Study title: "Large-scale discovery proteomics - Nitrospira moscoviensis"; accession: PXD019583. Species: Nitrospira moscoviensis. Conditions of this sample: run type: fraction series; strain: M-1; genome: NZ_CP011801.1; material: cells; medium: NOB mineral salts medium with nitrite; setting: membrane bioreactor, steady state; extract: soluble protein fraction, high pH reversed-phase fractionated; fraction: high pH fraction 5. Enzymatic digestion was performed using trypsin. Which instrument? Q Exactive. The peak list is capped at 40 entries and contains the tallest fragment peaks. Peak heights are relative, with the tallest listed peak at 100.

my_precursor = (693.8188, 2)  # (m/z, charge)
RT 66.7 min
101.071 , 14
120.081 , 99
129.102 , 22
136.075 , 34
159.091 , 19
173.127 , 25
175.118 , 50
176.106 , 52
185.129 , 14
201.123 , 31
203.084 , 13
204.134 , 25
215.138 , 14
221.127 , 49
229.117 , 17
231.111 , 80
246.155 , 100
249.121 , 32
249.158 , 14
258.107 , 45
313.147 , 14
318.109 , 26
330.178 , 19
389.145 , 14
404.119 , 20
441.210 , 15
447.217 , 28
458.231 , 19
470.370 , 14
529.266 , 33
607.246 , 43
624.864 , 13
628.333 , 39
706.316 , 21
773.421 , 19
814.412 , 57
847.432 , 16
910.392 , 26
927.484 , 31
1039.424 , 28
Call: FTVEGFVC[Carbamidomethyl]GADGK
ID confidence: almost certain
Mods: carbamidomethylation on C8 | Theoretical neutral mass: 1385.6286 Da | Bonds covered: 6 of 12 | Protein match: Carboxypeptidase regulatory-like domain-containing protein (NITMOv2_0730, A0A0K2G867) | Residues: 35-47 | Measured neutral mass: 1385.623 Da
Interpreted peaks: 120.08 imm. F, 129.10 y1-H2O, 204.13 y2, 221.13 a2, 231.11 b2-H2O, 249.12 b2, 330.18 b3-H2O, 404.12 internal C[Carbamidomethyl]GAD, 447.22 y5, 607.25 y6, 706.32 y7, 910.39 y9
Probably mixed in: AADMALWVAPDAR/2 at m/z 693.84, with 175.12 y1, 246.16 y2, 258.11 b3, 389.15 b4, 458.23 y4, 529.27 y5, 628.33 y6, 814.41 y7